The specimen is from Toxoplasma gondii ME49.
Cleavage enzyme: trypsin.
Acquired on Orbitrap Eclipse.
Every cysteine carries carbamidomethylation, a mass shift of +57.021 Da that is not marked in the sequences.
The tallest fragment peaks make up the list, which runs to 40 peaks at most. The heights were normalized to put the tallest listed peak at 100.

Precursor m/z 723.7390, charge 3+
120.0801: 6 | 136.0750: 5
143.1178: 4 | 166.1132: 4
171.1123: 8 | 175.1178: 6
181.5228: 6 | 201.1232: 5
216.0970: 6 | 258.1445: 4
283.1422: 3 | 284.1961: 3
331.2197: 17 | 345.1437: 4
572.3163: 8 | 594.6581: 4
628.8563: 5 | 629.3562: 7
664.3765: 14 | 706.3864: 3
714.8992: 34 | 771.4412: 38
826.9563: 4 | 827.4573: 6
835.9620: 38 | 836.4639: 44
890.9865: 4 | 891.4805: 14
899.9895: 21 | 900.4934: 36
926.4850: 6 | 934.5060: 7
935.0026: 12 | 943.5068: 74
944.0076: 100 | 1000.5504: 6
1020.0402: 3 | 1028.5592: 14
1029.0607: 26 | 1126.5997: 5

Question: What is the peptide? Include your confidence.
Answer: LGISQELTALGSQLQALDRR
Reliability: 99%

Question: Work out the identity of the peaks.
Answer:
175.1178 y1 +R
331.2197 y2 +R
166.1132 y2++
572.3163 y10++
628.8563 y11++ +L
664.3765 y12++ +A
714.8992 y13++ +T
771.4412 y14++ +L
835.9620 y15++ +E
899.9895 y16++ +Q
943.5068 y17++ +S
1028.5592 y19++ +GI
171.1123 b2 +LG
284.1961 b3 +I
1126.5997 y10-NH3
706.3864 y13-NH3++
826.9563 y15-H2O++
890.9865 y16-H2O++
891.4805 y16-NH3++
934.5060 y17-H2O++
935.0026 y17-NH3++
1020.0402 y19-NH3++
143.1178 a2
201.1232 internal IS
216.0970 internal SQ
258.1445 internal GIS
629.3562 y11++ isotope
827.4573 y15-H2O++ isotope
836.4639 y15++ isotope
900.4934 y16++ isotope
944.0076 y17++ isotope
1029.0607 y19++ isotope

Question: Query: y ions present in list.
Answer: y1, y2, y10, y11, y12, y13, y14, y15, y16, y17 and y19.

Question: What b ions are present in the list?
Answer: b2 and b3.